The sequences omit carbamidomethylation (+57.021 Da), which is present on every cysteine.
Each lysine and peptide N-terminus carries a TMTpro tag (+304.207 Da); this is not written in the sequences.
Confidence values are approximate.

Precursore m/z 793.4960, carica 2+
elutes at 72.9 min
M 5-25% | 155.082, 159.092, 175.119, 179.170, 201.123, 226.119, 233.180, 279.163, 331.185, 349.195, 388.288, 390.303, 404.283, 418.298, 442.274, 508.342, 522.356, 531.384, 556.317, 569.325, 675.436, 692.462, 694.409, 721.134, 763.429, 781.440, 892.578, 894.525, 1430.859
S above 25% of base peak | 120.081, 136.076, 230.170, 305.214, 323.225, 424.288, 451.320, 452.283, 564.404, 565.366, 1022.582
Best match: FLESLQLK
Probability correct: 70%
Other possibilities: FLESLLQK (5%)
Two adjacent residues could be the other way round.
Ions assigned (first sequence): y1 = 451.32, y2 = 564.40, y3 = 692.46, y5 = 892.58, b1 = 452.28, b2 = 565.37, b3 = 694.41, b4 = 781.44, b5 = 894.53, b6 = 1022.58, y3-17 = 675.44, b4-18 = 763.43, a1 = 424.29, int(SL) = 201.12, imm F = 120.08, cleaved tag = 305.21

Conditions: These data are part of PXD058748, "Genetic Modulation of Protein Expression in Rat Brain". The sample analysed here came from Rattus norvegicus. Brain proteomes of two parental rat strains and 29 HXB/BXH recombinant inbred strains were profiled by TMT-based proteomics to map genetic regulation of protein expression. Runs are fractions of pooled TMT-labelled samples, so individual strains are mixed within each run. Sample conditions: material: whole brain. Enzyme used for proteolysis: trypsin. Acquisition: HCD on Orbitrap Fusion.